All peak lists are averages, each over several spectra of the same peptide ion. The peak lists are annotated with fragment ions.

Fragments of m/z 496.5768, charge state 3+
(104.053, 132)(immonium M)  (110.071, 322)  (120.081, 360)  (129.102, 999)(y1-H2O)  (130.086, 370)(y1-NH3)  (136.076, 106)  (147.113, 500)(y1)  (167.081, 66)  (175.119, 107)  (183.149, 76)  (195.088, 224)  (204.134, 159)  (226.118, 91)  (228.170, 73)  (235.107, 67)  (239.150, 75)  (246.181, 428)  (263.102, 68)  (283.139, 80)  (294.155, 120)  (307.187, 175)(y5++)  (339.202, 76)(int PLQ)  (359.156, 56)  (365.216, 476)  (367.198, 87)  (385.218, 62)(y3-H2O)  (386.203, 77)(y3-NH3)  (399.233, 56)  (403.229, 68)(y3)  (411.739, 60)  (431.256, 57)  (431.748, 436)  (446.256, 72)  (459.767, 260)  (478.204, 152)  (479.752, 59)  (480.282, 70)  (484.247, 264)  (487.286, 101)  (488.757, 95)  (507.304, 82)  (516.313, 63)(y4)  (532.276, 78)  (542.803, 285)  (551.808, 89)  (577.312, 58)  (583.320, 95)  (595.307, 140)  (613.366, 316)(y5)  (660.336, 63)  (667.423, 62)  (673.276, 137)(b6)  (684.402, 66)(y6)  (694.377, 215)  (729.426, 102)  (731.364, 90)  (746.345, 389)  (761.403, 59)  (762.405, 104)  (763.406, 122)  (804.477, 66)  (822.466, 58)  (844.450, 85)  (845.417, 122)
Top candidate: EKADNDMAPLQQK, 99%
Elemental formula: C61H102N18O23S | Matched intensity: 30% | Bonds covered: 6 of 12 | Source protein: Uncharacterized protein YhhM (yhhM, P37615) | Location: 29-41 | Protein's organism: Escherichia coli

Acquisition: Sampled organism(s): Escherichia coli. Spectra were acquired by HCD fragmentation.